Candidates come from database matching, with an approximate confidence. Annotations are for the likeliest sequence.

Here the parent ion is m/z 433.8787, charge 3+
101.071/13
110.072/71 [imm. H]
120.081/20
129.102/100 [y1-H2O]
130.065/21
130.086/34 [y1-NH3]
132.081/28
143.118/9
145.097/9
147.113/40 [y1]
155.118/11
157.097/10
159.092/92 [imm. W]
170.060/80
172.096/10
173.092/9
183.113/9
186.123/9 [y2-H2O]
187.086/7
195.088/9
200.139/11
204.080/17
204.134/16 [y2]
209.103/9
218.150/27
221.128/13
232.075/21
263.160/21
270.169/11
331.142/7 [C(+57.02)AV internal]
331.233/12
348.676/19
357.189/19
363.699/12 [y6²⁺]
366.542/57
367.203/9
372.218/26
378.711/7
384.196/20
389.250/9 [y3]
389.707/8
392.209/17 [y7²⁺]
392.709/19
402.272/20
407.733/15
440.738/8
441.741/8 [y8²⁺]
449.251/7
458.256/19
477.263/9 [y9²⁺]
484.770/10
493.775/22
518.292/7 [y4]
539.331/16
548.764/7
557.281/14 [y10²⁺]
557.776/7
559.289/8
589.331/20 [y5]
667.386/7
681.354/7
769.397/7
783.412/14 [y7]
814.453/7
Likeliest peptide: WC(+57.02)AVGHAEK(+57.02)GK
Probability: 75%
Runners-up: -

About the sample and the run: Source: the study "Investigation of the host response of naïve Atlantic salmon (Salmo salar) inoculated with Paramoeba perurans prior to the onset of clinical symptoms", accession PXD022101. The sample was obtained from Salmo salar. Sample details: material: blood serum. Protein cleavage by trypsin. The fragmentation method was HCD, and the measurements were made on Q Exactive.